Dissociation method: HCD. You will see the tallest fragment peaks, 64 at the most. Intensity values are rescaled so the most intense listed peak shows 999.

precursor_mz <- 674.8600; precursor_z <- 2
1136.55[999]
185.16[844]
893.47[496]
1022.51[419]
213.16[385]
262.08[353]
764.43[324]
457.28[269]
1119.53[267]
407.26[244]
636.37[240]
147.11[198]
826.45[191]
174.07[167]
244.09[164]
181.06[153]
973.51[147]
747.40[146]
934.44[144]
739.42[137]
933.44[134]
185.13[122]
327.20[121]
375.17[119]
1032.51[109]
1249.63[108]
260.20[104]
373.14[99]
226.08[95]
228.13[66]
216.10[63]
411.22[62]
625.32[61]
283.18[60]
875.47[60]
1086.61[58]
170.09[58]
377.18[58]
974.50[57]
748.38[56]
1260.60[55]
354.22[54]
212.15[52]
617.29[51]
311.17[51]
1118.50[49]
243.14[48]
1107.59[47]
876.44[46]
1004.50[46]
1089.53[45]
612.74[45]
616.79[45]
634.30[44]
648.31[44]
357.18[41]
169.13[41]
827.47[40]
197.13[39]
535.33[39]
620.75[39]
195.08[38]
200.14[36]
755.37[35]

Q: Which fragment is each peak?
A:
y1	147.11
y2	260.20
y3	407.26
y4	535.33
y5	636.37
y6	764.43
y7	893.47
y8	1022.51
y9	1136.55
y10	1249.63
y10++	625.32
b2	213.16
b3	327.20
b9	1089.53
y6-NH3	747.40
y7-H2O	875.47
y7-NH3	876.44
y8-H2O	1004.50
y9-NH3	1119.53
a2	185.16
internal LN-CO	200.14
internal NE-CO	216.10
internal NE-H2O	226.08
internal LN	228.13
internal NE	244.09
internal LNE	357.18
internal NEE	373.14
internal TQF	377.18

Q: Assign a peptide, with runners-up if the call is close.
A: VLNEEQTQFLK [high]

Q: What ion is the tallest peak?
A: The peak at m/z 1136.55 belongs to y9, i.e. the last 9 residues (NEEQTQFLK), charge 1+.